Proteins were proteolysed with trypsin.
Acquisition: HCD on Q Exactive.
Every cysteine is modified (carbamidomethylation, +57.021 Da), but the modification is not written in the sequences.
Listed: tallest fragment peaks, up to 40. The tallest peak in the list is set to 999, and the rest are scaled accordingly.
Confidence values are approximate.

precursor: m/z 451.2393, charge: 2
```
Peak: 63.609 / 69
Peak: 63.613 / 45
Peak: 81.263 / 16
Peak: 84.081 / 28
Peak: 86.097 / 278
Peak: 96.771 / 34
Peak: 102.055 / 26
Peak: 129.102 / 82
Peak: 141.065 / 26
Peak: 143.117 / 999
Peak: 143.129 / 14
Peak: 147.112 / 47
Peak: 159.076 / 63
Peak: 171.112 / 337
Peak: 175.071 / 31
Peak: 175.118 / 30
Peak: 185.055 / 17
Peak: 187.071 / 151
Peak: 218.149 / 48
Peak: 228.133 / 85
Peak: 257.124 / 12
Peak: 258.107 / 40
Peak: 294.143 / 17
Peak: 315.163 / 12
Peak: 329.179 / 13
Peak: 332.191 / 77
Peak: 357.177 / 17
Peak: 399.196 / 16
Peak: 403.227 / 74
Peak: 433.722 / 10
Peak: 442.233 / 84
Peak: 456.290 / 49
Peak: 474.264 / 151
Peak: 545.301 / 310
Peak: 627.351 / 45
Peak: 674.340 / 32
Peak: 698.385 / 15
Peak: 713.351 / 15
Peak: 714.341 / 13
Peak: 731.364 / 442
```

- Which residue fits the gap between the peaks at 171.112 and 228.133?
  The observed gap, 57.021, agrees with the residue mass of glycine (G), 57.021.

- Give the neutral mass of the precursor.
  Computed: 900.464 Da. Method: (m/z − 1.00728) × 2.

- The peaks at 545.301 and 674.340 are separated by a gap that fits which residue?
  Here the gap is 129.039, a match for glutamate (E) with its residue mass of 129.043.

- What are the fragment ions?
  y1 147.11 | y2 218.15 | y3 332.19 | y4 403.23 | y5 474.26 | y6 545.30 | y7 674.34 | y8 731.36 | b2 171.11 | b3 228.13 | b4 357.18 | y1-H2O 129.10 | y3-NH3 315.16 | y8-H2O 713.35 | y8-NH3 714.34 | a2 143.12 | a4 329.18 | precursor-H2O 2+ 442.23 | int(GE-CO) 159.08 | int(GE) 187.07 | int(AAN) 257.12 | int(GEA) 258.11 | imm(K-NH3) 84.08 | imm(L/I) 86.10 | imm(E) 102.06

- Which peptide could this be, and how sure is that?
  GLGEAAANAK (99%)

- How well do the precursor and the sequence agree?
  Compared with the calculated m/z (451.2405), the error amounts to -2.7 ppm.

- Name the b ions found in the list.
  b2, b3 and b4.

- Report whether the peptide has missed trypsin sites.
  It has none.

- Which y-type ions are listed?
  y1, y2, y3, y4, y5, y6, y7 and y8.